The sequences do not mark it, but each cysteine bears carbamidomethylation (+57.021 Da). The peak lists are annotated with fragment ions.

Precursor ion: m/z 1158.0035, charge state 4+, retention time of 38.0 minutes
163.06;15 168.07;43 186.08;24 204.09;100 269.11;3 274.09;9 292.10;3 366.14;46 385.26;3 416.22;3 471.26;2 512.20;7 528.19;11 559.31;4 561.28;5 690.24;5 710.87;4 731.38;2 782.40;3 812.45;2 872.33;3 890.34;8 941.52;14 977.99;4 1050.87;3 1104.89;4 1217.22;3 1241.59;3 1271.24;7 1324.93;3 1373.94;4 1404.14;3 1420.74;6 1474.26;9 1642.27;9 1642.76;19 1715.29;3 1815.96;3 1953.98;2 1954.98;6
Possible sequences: unidentified
Precursor neutral mass: 4627.985 Da

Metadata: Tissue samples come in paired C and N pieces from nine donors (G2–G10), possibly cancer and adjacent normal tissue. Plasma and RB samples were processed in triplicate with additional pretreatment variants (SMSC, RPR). The enzyme used for digestion was trypsin. Fragmented by HCD.